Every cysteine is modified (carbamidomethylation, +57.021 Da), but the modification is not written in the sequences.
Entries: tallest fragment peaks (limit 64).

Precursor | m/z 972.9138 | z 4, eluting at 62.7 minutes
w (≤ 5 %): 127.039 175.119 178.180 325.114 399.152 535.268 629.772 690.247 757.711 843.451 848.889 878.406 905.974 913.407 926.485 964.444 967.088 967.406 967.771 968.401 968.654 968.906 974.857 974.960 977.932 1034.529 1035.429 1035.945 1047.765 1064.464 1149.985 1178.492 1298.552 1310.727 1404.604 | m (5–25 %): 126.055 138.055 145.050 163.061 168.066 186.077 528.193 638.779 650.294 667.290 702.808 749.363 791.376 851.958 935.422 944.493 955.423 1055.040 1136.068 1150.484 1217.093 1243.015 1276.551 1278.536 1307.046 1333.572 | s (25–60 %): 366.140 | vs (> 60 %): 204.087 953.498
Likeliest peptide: KVDVDEYDENKFVDEEDGGDGQ(+0.98)AGPDEGEVDSCLR (confidence 95%)
Mods: deamidation on Q22
Elemental formula: C159H238N42O70S
Explained intensity: 35%
Backbone bonds with an ion: 16 of 34
Observed mass: 3887.626 Da
Residues whose order the peaks leave open: K1-V13, D17-D20, P25-D26, S32-L34
Fragment annotation: 175.119 y1, 399.152 internal GPDE, 528.193 internal PDEGE, 535.268 y4, 629.772 y11-H2O++, 638.779 y11++, 650.294 y5, 667.290 y12++, 702.808 y13++, 749.363 y6, 791.376 b13++, 848.889 b14++, 878.406 y7, 913.407 b15++, 935.422 y8, 968.401 precursor-H2O++++, 968.654 precursor-NH3++++, 968.906 precursor-NH3++++ isotope, 977.932 b16++, 1064.464 y9, 1149.985 b20++, 1150.484 b20++ isotope, 1178.492 b21++, 1243.015 b22++, 1276.551 y11, 1278.536 b23++, 1307.046 b24++, 1333.572 y12, 1404.604 y13

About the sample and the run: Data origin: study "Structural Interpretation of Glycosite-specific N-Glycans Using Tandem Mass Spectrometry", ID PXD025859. Recorded for this sample: organism: Mus musculus; material: brain; treatment: sialidase. The protease used was trypsin. Measured on Orbitrap Fusion Lumos (HCD).